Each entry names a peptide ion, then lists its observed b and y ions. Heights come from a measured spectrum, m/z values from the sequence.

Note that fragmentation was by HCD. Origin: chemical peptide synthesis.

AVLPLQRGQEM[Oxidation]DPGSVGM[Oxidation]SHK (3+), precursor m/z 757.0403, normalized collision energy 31
147.113 5 y1
171.113 100 b2
284.172 7 y2
284.197 13 b3
371.204 8 y3
381.184 1 y7^2
381.250 2 b4
409.695 1 y8^2
458.221 44 y9^2
515.735 3 y10^2
518.239 3 y4
575.261 21 y5
589.252 1 y11^2
674.329 10 y6
746.314 2 y14^2
761.361 13 y7
778.493 1 b7
818.383 14 y8
824.364 6 y15^2
888.394 12 y16^2
915.435 74 y9
944.936 11 y17^2
963.573 2 b9
993.462 63 y18^2
993.475 63 b19^2
1030.462 5 y10
1050.004 9 y19^2
1092.616 3 b10
1177.498 2 y11
1354.678 5 b12

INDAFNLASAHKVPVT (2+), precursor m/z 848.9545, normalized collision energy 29
110.071 3 Imm-H
120.066 1 y1
219.134 6 y2
228.134 19 b2
316.187 100 y3
343.161 40 b3
414.198 19 b4
415.255 11 y4
543.350 10 y5
561.267 10 b5
568.825 4 y11^2
641.831 6 b12^2
642.359 6 y12^2
675.310 12 b6
677.878 9 y13^2
680.409 11 y6
691.365 21 b13^2
735.391 6 y14^2
739.891 10 b14^2
751.446 4 y7
788.394 8 b7
789.425 17 b15^2
792.412 6 y15^2
838.478 11 y8
859.431 4 b8
909.515 17 y9
946.463 1 b9
1022.599 9 y10
1136.642 17 y11
1154.559 15 b11
1282.654 27 b12
1354.748 5 y13
1381.722 46 b13
1469.775 4 y14

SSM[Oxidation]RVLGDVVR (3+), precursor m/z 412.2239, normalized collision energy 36
175.071 13 b2
175.119 57 y1
239.608 10 b4^2
274.187 25 y2
289.142 2 b5^2
373.256 79 y3
457.283 12 y8^2
478.208 31 b4
488.283 19 y4
530.800 5 y9^2
545.304 100 y5
574.316 3 y10^2
577.276 15 b5
658.388 35 y6
757.457 15 y7

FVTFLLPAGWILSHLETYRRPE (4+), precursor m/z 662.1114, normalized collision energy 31
148.060 7 y1
245.113 6 y2
247.144 37 b2
348.192 14 b3
401.214 2 y3
411.217 2 y6^2
467.581 2 y11^3
495.260 2 b4
505.276 2 y12^3
532.280 3 y8^2
567.302 3 y13^3
586.309 2 y14^3
600.810 6 y9^2
608.344 4 b5
609.988 3 y15^3
642.339 79 y16^3
644.326 22 y10^2
680.034 19 y17^3
700.868 35 y11^2
720.379 2 y5
721.428 3 b6
757.410 24 y12^2
800.434 2 y20^3
821.426 2 y6
850.449 9 y13^2
878.960 23 y14^2
914.479 15 y15^2
963.005 100 y16^2
1019.547 11 y17^2
1076.089 13 y18^2